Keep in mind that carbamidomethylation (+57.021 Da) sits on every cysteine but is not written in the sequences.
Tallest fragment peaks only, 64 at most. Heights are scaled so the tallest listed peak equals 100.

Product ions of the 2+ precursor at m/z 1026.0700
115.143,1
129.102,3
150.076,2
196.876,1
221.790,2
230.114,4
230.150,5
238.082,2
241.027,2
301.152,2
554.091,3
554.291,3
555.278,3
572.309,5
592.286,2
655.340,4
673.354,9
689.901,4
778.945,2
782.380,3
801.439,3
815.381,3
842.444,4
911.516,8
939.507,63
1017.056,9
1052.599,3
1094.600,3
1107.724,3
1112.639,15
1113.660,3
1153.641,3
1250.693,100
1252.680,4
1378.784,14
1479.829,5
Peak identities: [(842.44, "y8"), (939.51, "y9 +P"), (1052.60, "y10 +L"), (1153.64, "y11 +T"), (1250.69, "y12 +P"), (1378.78, "y13 +K"), (689.90, "y13++"), (1479.83, "y14 +T"), (911.52, "y18++"), (230.11, "b2 +TQ"), (301.15, "b3 +A"), (572.31, "b6 +TGL"), (673.35, "b7 +T"), (801.44, "b8 +K"), (1112.64, "b11 +PTL"), (554.29, "b6-H2O"), (555.28, "b6-NH3"), (655.34, "b7-H2O"), (1094.60, "b11-H2O"), (1017.06, "parent-H2O++"), (230.15, "internal-TK")]
Best match: TQATGLTKPTLPPSPLMAAR, fairly confident, 90%
Modifications: none
Theoretical neutral mass: 2050.1245 Da
Share of listed intensity explained: 88%
Bonds covered: 9 of 19
Species: Homo sapiens
Neutral mass: 2050.125 Da
Residues whose order the peaks leave open: T1-Q2, T4-L6, P13-R20

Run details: Source species: Homo sapiens. Proteolysis was carried out with trypsin. For these spectra the fragmentation method was HCD.